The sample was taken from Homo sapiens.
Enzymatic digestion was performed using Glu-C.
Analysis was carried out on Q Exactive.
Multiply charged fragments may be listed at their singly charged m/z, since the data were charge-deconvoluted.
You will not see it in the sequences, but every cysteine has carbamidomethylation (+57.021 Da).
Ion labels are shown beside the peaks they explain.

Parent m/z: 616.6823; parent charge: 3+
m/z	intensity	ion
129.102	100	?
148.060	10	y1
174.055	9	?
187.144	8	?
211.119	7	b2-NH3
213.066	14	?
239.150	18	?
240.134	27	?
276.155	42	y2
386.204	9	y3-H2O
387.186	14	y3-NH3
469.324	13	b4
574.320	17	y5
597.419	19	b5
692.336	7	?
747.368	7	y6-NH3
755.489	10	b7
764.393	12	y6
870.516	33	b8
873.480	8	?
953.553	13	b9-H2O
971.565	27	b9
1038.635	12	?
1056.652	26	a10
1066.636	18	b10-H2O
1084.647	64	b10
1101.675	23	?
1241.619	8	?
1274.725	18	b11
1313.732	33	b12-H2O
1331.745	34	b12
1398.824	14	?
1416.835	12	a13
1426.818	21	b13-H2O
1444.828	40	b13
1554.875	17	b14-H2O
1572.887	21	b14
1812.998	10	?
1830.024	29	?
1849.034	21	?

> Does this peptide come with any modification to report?
Yes, this peptide carries oxidation to kynurenine on W11.

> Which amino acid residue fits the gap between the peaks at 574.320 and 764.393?
Subtraction gives 190.073, which matches the residue mass of tryptophan (W) with oxidation to kynurenine (190.074).

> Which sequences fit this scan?
1. ARLKKSADTLW(+3.99)GIQKE, 90%

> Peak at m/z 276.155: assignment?
Peak m/z 276.155 -> y2: the last 2 residues (KE), charge 1+.